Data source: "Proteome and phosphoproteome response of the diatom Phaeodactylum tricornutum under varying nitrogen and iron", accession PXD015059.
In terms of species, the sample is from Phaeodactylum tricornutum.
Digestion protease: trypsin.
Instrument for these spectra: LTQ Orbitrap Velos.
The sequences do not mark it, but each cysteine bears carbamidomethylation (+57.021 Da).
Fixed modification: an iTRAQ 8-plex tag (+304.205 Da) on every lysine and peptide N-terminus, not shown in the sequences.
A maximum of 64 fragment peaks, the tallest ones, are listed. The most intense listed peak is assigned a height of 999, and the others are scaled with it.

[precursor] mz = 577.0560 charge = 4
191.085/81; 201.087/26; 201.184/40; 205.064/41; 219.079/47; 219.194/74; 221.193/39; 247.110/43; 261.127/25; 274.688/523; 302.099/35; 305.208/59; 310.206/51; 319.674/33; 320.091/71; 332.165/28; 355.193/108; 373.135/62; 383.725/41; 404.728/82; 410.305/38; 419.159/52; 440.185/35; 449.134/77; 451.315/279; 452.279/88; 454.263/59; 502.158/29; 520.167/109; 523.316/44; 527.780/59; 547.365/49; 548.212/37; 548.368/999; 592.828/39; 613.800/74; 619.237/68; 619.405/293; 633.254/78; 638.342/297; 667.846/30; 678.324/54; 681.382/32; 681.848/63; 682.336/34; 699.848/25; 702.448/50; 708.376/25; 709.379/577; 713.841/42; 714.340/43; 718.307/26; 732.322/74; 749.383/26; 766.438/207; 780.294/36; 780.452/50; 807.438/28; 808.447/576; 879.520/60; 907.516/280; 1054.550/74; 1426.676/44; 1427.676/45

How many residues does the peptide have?
Residues: 16.

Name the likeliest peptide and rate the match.
FADAVVM(ox)GDEAIM(ox)APK - firm

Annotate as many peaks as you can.
191.085 = internal-M(ox)A-CO | 201.087 = internal-EA | 205.064 = internal-M(ox)G | 219.079 = internal-M(ox)A | 247.110 = internal-VM(ox) | 261.127 = internal-IM(ox) | 274.688 = y2++ | 302.099 = internal-GDE | 310.206 = y3++ | 320.091 = internal-M(ox)GD | 332.165 = internal-AIM(ox) | 373.135 = internal-GDEA | 383.725 = y4++ | 419.159 = internal-VM(ox)GD | 449.134 = internal-M(ox)GDE | 451.315 = y1+ | 452.279 = b1+ | 523.316 = b2+ | 548.368 = y2+ | 619.405 = y3+ | 638.342 = b3+ | 667.846 = y10-CH4SO++ | 681.382 = a4+ | 699.848 = y10++ | 709.379 = b4+ | 749.383 = y11++ | 766.438 = y4+ | 780.452 = a5+ | 808.447 = b5+ | 879.520 = y5+ | 907.516 = b6+ | 1054.550 = b7+ | 1426.676 = b11+ | 1427.676 = b11+ 13C

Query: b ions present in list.
b1, b2, b3, b4, b5, b6, b7 and b11.